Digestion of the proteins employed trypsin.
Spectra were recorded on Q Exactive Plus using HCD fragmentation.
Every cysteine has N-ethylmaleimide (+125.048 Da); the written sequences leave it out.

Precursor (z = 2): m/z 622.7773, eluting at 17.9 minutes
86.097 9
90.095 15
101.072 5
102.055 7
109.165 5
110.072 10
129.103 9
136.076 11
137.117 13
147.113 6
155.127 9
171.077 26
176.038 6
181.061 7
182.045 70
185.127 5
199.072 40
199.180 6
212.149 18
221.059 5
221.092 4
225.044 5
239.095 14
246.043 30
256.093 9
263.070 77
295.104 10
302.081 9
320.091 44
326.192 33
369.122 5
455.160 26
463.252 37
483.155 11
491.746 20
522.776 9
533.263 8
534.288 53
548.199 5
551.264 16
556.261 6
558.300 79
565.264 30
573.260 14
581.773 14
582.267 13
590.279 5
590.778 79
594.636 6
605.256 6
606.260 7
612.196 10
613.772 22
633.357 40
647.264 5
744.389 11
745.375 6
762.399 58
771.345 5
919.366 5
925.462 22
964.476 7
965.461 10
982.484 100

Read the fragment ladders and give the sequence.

Converting the precursor at m/z 622.7773 (2+) to neutral mass gives 1243.540 Da.

y series (read from the C-terminus; start 19.018, water plus a proton):
y1 155.127: +136.109 = K(+8.01)
y2 212.149: +57.022 = G
y3 326.192: +114.043 = N
y4 463.252: +137.060 = H
y5 534.288: +71.036 = A
y6 633.357: +99.069 = V
y7 762.399: +129.042 = E
y8 925.462: +163.063 = Y
y9 982.484: +57.022 = G
What remains between the final y ion and the whole peptide (MH+)? 262.06 = a gap consistent with D + M(+15.99), or M + M

b series (read from the N-terminus; start 1.007, a proton):
b2 263.070: +262.063 = a gap consistent with D + M(+15.99), or M + M
b3 320.091: +57.021 = G
b4 483.155: +163.064 = Y
b5 612.196: +129.041 = E
b? 919.366: +307.170 = an unassigned stretch
Subtracting water and the last b ion from MH+: 307.17 = an unassigned stretch

Together the steps give <262.063>GYEVAHNGK[Label:13C(6)15N(2)], with each open stretch written as its mass.

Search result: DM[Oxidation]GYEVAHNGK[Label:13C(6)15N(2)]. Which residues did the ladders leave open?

262.063 = DM[Oxidation] (calculated 262.062)
The whole peptide comes to 1243.538 Da, against 1243.540 measured.

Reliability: almost certain
Labelled peaks: 102.06 = Imm-E | 110.07 = Imm-H | 136.08 = Imm-Y | 137.12 = y1-18 | 155.13 = y1 | 199.07 = b2-64 | 212.15 = y2 | 221.09 = internal GY | 256.09 = b3-64 | 263.07 = b2 | 302.08 = b3-18 | 320.09 = b3 | 326.19 = y3 | 455.16 = a4 | 463.25 = y4 | 483.16 = b4 | 491.75 = y9(2+) | 533.26 = y10-64(2+) | 534.29 = y5 | 548.20 = b5-64 | 556.26 = y10-18(2+) | 565.26 = y10(2+) | 590.78 = parent-64(2+) | 612.20 = b5 | 613.77 = parent-18(2+) | 633.36 = y6 | 647.26 = b6-64 | 744.39 = y7-18 | 745.38 = y7-17 | 762.40 = y7 | 919.37 = b8 | 925.46 = y8 | 964.48 = y9-18 | 965.46 = y9-17 | 982.48 = y9